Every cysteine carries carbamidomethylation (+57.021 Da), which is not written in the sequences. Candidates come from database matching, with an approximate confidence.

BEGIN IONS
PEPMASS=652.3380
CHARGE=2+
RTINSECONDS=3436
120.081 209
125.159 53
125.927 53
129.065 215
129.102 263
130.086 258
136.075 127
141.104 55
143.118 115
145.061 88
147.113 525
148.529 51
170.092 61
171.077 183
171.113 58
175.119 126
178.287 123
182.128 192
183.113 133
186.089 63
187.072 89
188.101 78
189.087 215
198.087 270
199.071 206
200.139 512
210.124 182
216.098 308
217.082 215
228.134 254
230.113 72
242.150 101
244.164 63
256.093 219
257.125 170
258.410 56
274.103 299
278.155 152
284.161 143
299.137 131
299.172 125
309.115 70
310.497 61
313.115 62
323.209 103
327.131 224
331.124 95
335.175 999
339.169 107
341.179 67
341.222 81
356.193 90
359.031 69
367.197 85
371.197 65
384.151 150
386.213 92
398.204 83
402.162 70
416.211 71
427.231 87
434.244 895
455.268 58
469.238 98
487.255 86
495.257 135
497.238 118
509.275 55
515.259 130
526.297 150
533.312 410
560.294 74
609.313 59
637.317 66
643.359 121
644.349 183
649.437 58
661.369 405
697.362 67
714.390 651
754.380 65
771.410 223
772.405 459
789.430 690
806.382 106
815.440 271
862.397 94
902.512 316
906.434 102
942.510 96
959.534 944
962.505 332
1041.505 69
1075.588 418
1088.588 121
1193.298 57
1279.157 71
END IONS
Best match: AGSEGLQQVVGMK
Confidence: 99%
Mods: none | Molecular formula: C54H94N16O19S | Error: +1.0 ppm | Backbone bonds with an ion: 11 of 12 | Protein's organism: Homo sapiens
Assignments: y3 at 335.175, y9 at 959.534, y4 at 434.244, y7 at 789.430, y1 at 147.113, int. QV-CO at 200.139, y7-NH3 at 772.405, y5 at 533.312, y6 at 661.369, y8 at 902.512, b3 at 216.098, int. GSE at 274.103, b3-H2O at 198.087, y1-H2O at 129.102, y1-NH3 at 130.086, int. QV at 228.134, b4-H2O at 327.131, int. GSE-H2O at 256.093, int. SE at 217.082, int. SE-CO at 189.087, b2 at 129.065, int. SE-H2O at 199.071, y6-NH3 at 644.349, int. QQ at 257.125, y2 at 278.155, b5-H2O at 384.151, int. GLQ at 299.172, y10 at 1088.588, b6-H2O at 497.238, int. GL-CO at 143.118, int. LQ at 242.150, y9-NH3 at 942.510, int. GSEG at 331.124, int. QQV at 356.193, int. EG at 187.072, int. GS at 145.061, int. GLQQ at 427.231, a3 at 188.101, b5 at 402.162, int. GL at 171.113

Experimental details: The sample material stems from Homo sapiens. Conditions of this sample: strain: OSU-CLL; material: cells; treatment: alkyne-tagged analog 19; time: 2 h; extract: click-chemistry biotin azide streptavidin pull-down, tryptic digest. The peptides result from digestion with trypsin. MS instrument: Orbitrap Fusion Lumos | fragmentation: HCD.